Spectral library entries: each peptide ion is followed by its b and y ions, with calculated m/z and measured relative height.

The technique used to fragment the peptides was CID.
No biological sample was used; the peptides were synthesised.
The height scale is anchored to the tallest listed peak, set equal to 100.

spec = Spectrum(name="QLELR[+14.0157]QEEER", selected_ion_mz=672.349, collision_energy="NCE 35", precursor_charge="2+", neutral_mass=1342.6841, peak_mz=[242.150, 304.162, 371.193, 430.715, 433.204, 456.251, 484.277, 487.257, 551.778, 562.247, 585.293, 608.320, 654.393, 690.305, 782.452, 911.495, 973.506, 1040.537, 1169.580], i=[2, 79, 5, 3, 23, 3, 4, 69, 5, 11, 2, 72, 100, 16, 3, 23, 1, 76, 28], annotation=["b2", "y2", "b3", "y6^2", "y3", "b7^2", "b4", "y7^2", "y8^2", "y4", "b9^2", "y9^2", "b5", "y5", "b6", "b7", "y7", "b8", "b9"])

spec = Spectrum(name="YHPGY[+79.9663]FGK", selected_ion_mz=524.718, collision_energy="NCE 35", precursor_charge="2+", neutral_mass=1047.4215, peak_mz=[228.106, 301.130, 443.186, 651.254, 748.307, 902.323], i=[4, 70, 4, 1, 100, 1], annotation=["b4^2", "b2", "y7^2", "y5", "y6", "b7"])

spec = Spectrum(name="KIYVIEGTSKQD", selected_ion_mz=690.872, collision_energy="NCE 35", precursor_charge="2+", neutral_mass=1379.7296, peak_mz=[242.186, 262.103, 390.198, 405.250, 477.230, 488.751, 496.277, 504.318, 560.324, 570.283, 578.278, 617.402, 624.353, 626.825, 635.299, 746.445, 764.342, 803.466, 877.426, 904.514, 976.495, 991.546, 1119.641, 1139.558, 1252.642], i=[6, 15, 5, 8, 14, 3, 2, 24, 9, 2, 9, 40, 100, 8, 48, 48, 37, 9, 53, 20, 24, 17, 74, 60, 22], annotation=["b2", "y2", "y3", "b3", "y4", "y9^2", "b9^2", "b4", "b10^2", "y10^2", "y5", "b5", "b11^2", "y11^2", "y6", "b6", "y7", "b7", "y8", "b8", "y9", "b9", "b10", "y10", "y11"])

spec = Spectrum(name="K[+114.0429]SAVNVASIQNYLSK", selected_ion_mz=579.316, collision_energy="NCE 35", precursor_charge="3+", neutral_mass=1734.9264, peak_mz=[201.111, 234.145, 307.666, 347.229, 357.201, 376.701, 392.719, 401.214, 433.243, 436.235, 476.759, 492.777, 500.283, 510.292, 512.277, 556.807, 561.811, 614.326, 624.335, 695.360, 713.394, 752.394, 784.431, 795.418, 865.478, 871.463, 952.510, 984.547, 1023.547], i=[1, 12, 2, 8, 17, 5, 23, 2, 10, 10, 17, 12, 4, 7, 13, 29, 3, 24, 29, 9, 20, 100, 14, 14, 8, 7, 25, 3, 3], annotation=["b3^2", "y2", "b5^2", "y3", "b6^2", "y6^2", "b7^2", "b3", "y7^2", "b8^2", "y8^2", "b9^2", "b4", "y4", "y9^2", "b10^2", "y10^2", "b5", "y5", "b12^2", "b6", "y6", "b7", "b14^2", "y7", "b8", "y8", "b9", "y9"])

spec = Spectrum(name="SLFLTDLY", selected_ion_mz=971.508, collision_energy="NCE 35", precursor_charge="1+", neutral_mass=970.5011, peak_mz=[348.192, 461.276, 511.240, 562.324, 624.324, 677.350, 771.392, 790.435], i=[5, 5, 3, 5, 18, 26, 7, 100], annotation=["b3", "b4", "y4", "b5", "y5", "b6", "y6", "b7"])

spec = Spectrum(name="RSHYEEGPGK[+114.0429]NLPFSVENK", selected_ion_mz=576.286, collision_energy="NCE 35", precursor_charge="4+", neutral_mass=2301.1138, peak_mz=[191.103, 244.140, 245.137, 261.156, 272.635, 288.653, 319.479, 337.156, 381.199, 390.198, 401.678, 410.714, 419.199, 430.188, 449.574, 457.213, 467.256, 478.715, 481.925, 489.267, 494.908, 500.932, 507.225, 524.277, 527.259, 543.946, 544.263, 586.960, 605.292, 628.294, 638.315, 641.315, 645.346, 673.305, 673.857, 681.329, 685.316, 687.001, 716.012, 719.343, 722.383, 723.367, 741.858, 750.894, 790.384, 802.348, 815.415, 820.420, 859.369, 863.918, 879.936, 907.434, 933.504, 956.422, 961.468, 1021.490], i=[1, 4, 3, 10, 4, 3, 2, 14, 13, 4, 21, 43, 4, 24, 2, 10, 6, 5, 4, 100, 82, 7, 11, 5, 26, 9, 14, 3, 4, 25, 8, 5, 3, 7, 5, 12, 17, 5, 5, 7, 13, 18, 30, 12, 5, 7, 8, 76, 5, 4, 3, 3, 5, 2, 3, 1], annotation=["b3^2", "b2", "y4^2", "y2", "b4^2", "y5^2", "b8^3", "b5^2", "b3", "y3", "b6^2", "y7^2", "b10^3", "b7^2", "y11^3", "b11^3", "y8^2", "b8^2", "y12^3", "y4", "b12^3", "y13^3", "b9^2", "y9^2", "b13^3", "y14^3", "b4", "y15^3", "b15^3", "b10^2", "b16^3", "y16^3", "y10^2", "b5", "y11^2", "b17^3", "b11^2", "y17^3", "y18^3", "b18^3", "y12^2", "y6", "b12^2", "y13^2", "b13^2", "b6", "y14^2", "y7", "b7", "b14^2", "y15^2", "b15^2", "y8", "b8", "y16^2", "b17^2"])

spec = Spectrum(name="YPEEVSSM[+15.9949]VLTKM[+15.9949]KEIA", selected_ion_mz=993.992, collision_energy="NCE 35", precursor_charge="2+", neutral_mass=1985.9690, peak_mz=[519.209, 607.312, 618.277, 735.407, 764.357, 799.412, 828.405, 836.455, 863.934, 892.926, 912.460, 939.376, 949.539, 1038.445, 1151.529, 1252.577, 1369.707, 1380.672], i=[3, 3, 5, 5, 3, 3, 18, 11, 3, 37, 5, 3, 100, 3, 5, 3, 5, 5], annotation=["b4", "y5", "b5", "y6", "b13^2", "y14^2", "b14^2", "y7", "y15^2", "b15^2", "y16^2", "b8", "y8", "b9", "b10", "b11", "y12", "b12"])

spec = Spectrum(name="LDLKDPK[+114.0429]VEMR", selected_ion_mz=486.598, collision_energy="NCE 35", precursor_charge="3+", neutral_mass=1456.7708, peak_mz=[175.119, 229.118, 235.652, 306.159, 342.202, 388.708, 435.202, 437.234, 462.761, 470.297, 512.295, 534.270, 558.795, 576.817, 585.324, 615.337, 672.851, 682.377, 873.461, 988.488], i=[2, 10, 1, 6, 2, 1, 9, 100, 5, 4, 3, 12, 14, 2, 36, 49, 24, 2, 2, 1], annotation=["y1", "b2", "b4^2", "y2", "b3", "y5^2", "y3", "y6^2", "b7^2", "b4", "b8^2", "y4", "y8^2", "b9^2", "b5", "y9^2", "y10^2", "b6", "y6", "y7"])

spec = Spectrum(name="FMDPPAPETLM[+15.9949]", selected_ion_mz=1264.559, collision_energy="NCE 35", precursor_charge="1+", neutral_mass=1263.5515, peak_mz=[588.249, 606.280, 659.286, 677.317, 756.339, 774.370, 871.423, 885.381, 986.450, 1099.513], i=[4, 38, 6, 2, 2, 5, 100, 8, 26, 64], annotation=["b5", "y5", "b6", "y6", "b7", "y7", "y8", "b8", "y9", "b10"])